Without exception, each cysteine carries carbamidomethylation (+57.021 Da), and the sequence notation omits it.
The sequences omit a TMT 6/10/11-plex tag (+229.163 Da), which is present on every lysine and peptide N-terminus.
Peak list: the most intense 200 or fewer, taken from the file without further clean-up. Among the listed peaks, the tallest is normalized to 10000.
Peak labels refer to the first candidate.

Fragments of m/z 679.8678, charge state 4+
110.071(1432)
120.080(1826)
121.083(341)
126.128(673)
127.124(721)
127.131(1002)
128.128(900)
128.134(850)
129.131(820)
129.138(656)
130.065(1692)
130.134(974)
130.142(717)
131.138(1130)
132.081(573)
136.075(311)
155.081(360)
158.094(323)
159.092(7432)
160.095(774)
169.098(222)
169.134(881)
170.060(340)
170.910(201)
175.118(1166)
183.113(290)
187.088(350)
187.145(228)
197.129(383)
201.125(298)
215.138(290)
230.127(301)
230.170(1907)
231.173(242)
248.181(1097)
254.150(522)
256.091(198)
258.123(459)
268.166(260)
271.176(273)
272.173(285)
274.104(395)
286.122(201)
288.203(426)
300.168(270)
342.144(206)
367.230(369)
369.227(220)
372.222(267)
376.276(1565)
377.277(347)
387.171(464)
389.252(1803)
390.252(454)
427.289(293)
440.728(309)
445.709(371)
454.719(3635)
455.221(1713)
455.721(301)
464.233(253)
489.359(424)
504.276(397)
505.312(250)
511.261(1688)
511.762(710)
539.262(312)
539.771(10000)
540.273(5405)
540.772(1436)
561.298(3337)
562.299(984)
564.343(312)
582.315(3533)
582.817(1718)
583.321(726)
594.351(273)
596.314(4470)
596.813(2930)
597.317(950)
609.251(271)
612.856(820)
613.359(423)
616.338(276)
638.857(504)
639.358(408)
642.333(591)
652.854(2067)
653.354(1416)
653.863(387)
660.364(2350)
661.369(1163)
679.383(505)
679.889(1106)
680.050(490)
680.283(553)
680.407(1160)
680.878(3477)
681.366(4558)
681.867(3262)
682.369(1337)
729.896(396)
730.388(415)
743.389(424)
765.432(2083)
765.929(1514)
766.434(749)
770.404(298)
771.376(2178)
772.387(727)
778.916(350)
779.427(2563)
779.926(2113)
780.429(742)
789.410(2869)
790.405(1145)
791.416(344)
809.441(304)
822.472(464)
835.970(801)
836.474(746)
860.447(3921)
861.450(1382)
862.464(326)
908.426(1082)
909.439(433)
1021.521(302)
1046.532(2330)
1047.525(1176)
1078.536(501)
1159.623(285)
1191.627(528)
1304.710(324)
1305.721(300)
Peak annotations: 175.118: y1 +R, 288.203: y2 +I, 389.252: y3 +T, 504.276: y4 +D, 561.298: y5 +G, 660.364: y6 +V, 789.410: y7 +E, 860.447: y8 +A, 1046.532: y9 +W, 1159.623: y10 +I, 642.333: b4, 771.376: b5 +E, 908.426: b6 +H, 454.719: b6++, 1021.521: b7 +L, 511.261: b7++, 1078.536: b8 +G, 539.771: b8++, 1191.627: b9 +I, 596.314: b9++, 1304.710: b10 +L, 652.854: b10++, 729.896: b12++ +GP, 779.427: b13++ +V, 835.970: b14++ +I, 158.094: y1-NH3, 271.176: y2-NH3, 372.222: y3-NH3, 445.709: b6-H2O++, 155.081: int(GP), 169.134: int(PV-CO), 187.145: int(TI-CO), 197.129: int(PV), 215.138: int(TI), 230.127: int(WA-CO), 254.150: int(GPV), 256.091: int(GDT-H2O), 258.123: int(WA), 268.166: int(LGP), 272.173: int(IW-CO), 274.104: int(GDT), 300.168: int(IW), 110.071: immonium H, 159.092: immonium W, 230.170: intact tag, 126.128: tag reporter, 127.124: tag reporter, 127.131: tag reporter, 128.128: tag reporter, 128.134: tag reporter, 129.131: tag reporter, 129.138: tag reporter, 130.134: tag reporter, 130.142: tag reporter, 131.138: tag reporter, 160.095: immonium W M+1, 231.173: intact tag M+1, 390.252: y3 M+1, 455.221: b6++ M+1, 455.721: b6++ M+2, 511.762: b7++ M+1, 540.273: b8++ M+1, 540.772: b8++ M+2, 562.299: y5 M+1, 596.813: b9++ M+1, 597.317: b9++ M+2, 653.354: b10++ M+1, 661.369: y6 M+1, 779.926: b13++ M+1, 780.429: b13++ M+2, 836.474: b14++ M+1, 861.450: y8 M+1, 1305.721: b10 M+1
Putative peptide: GPEEEHLGILGPVIWAEVGDTIR (confidence 99%)
Modified residues: only the fixed ones
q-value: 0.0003
Organism: Homo sapiens
Precursor neutral mass: 2715.442 Da
Residues whose order the peaks leave open: G1-E4, G11-P12

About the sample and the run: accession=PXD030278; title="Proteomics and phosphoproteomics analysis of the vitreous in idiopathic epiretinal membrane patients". Species: Homo sapiens. Sample details: material: vitreous humor. enzyme=trypsin. The measurements used Orbitrap Exploris 480 as the mass spectrometer and HCD for fragmentation.